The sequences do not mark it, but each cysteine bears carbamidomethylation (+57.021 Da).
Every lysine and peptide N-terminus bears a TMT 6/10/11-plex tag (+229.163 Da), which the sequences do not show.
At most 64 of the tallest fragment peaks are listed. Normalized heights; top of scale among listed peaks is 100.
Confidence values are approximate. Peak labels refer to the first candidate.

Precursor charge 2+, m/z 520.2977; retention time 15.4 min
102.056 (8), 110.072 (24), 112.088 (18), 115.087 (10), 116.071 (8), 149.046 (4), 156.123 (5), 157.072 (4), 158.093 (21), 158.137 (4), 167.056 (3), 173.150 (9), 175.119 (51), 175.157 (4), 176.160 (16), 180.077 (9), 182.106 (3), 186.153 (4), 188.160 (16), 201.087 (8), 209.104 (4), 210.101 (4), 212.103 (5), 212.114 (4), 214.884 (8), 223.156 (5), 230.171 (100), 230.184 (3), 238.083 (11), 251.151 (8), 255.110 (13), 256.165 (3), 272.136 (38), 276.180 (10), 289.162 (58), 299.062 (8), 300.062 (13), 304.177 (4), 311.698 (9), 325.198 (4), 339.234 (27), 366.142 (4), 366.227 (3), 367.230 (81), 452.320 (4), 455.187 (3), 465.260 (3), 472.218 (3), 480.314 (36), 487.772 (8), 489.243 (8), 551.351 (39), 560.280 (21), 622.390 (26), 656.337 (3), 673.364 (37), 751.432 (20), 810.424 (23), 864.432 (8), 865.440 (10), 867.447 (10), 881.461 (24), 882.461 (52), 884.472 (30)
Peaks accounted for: 175.119 y1 +R, 289.162 y2 +N, 489.243 y4 +AE, 560.280 y5 +A, 673.364 y6 +L, 367.230 b1 +H, 480.314 b2 +L, 551.351 b3 +A, 622.390 b4 +A, 311.698 b4++, 751.432 b5 +E, 158.093 y1-NH3, 272.136 y2-NH3, 472.218 y4-NH3, 656.337 y6-NH3, 339.234 a1, 452.320 a2, 201.087 internal-AE, 256.165 internal-LAA, 102.056 imm. E, 110.072 imm. H, 112.088 imm. R-NH3, 230.171 whole tag
Proposed peptides:
* HLAAENR: 99%
Molecular formula: C41[13C]4H75N14[15N]O13 | Calculated monoisotopic mass: 1038.5773 Da | Mass error: +3.4 ppm | Share of listed intensity explained: 63% | Backbone bonds with an ion: 6 of 6 | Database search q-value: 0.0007 | Organism: Mus musculus | Observed mass: 1038.581 Da | Order not shown by the fragments: none

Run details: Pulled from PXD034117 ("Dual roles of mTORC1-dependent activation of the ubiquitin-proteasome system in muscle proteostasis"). The specimen is from Mus musculus. Gastrocnemius or tibialis anterior lysed in SDC, trypsin digested, TMT 10-plex labeled, high-pH fractionated into 12 fractions; nanoLC (EASY-nLC 1000, C18, 90 min gradient) on Q Exactive HF, HCD. Conditions of this sample: material: skeletal muscle. Proteins were subjected to digestion with trypsin. The spectra were recorded on Q Exactive HF.